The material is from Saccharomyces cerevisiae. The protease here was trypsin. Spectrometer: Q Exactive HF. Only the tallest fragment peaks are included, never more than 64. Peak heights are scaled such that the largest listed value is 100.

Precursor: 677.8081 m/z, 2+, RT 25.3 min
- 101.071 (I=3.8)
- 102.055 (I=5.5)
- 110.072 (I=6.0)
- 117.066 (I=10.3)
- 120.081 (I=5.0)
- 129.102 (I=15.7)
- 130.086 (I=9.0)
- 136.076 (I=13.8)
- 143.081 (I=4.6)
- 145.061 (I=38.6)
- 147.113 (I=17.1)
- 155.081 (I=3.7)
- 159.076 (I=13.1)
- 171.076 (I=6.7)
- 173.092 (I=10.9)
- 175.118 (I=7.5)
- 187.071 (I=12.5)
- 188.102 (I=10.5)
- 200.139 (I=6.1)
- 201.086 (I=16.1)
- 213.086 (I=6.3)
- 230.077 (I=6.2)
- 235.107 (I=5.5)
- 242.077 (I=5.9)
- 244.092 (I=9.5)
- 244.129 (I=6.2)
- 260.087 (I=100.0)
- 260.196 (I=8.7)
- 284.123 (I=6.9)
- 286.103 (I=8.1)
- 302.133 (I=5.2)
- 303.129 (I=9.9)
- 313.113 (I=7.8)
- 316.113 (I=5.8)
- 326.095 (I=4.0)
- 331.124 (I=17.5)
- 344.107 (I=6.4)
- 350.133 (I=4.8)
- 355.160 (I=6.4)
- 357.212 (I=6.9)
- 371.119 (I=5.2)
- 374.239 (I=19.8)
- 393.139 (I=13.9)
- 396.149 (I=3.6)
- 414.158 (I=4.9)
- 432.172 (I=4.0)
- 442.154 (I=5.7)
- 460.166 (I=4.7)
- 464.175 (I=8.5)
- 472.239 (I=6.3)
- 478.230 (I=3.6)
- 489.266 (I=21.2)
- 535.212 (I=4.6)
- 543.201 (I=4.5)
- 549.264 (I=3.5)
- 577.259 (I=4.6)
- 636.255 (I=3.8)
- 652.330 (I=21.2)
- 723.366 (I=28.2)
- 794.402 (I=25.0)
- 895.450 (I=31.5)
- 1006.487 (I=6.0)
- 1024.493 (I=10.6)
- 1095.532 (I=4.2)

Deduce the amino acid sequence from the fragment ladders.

The neutral mass calculated from the precursor m/z 677.8081 and charge 2+ is 1353.602 Da.

y series, C-terminal end first, starting from the mass of water plus a proton (19.018):
y1 147.113: +128.095 = K
y2 260.196: +113.083 = L/I
y3 374.239: +114.043 = N
y4 489.266: +115.027 = D
y5 652.330: +163.064 = Y
y6 723.366: +71.036 = A
y7 794.402: +71.036 = A
y8 895.450: +101.048 = T
y9 1024.493: +129.043 = E
y10 1095.532: +71.039 = A
Last y ion to MH+: 259.08 = a stretch that the mass alone does not identify

The b ions, taken from the N-terminus, build up from a proton (1.007):
b2 145.061: +144.054 = maybe G + S; order not shown
b3 260.087: +115.026 = D
b4 331.124: +71.037 = A
b5 460.166: +129.042 = E

Putting the steps together: (144.054 Da)DAETAAYDNLK. This is not a full sequence. Each L may be isoleucine.

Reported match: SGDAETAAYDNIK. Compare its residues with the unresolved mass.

The gap of 144.054 is SG, calculated 144.053.
Calculated mass 1353.605 Da; observed 1353.602 Da.

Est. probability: 0.99
Annotation: 102.055: imm. E | 117.066: a2 | 129.102: y1-18 | 130.086: y1-17 | 136.076: imm. Y | 143.081: internal AA | 145.061: b2 | 147.113: y1 | 155.081: internal TA-18 | 159.076: internal DA-28 | 173.092: internal TA | 187.071: internal DA | 201.086: internal AE | 230.077: internal DN | 235.107: internal AY | 242.077: b3-18 | 244.092: internal GDA | 244.129: internal TAA | 260.087: b3 | 260.196: y2 | 284.123: internal AET-18 | 302.133: internal AET | 303.129: a4 | 313.113: b4-18 | 316.113: internal DAE | 331.124: b4 | 350.133: internal AYD | 357.212: y3-17 | 374.239: y3 | 393.139: internal YDN | 432.172: a5 | 442.154: b5-18 | 460.166: b5 | 464.175: internal AYDN | 472.239: y4-17 | 489.266: y4 | 543.201: b6-18 | 652.330: y5 | 723.366: y6 | 794.402: y7 | 895.450: y8 | 1006.487: y9-18 | 1024.493: y9 | 1095.532: y10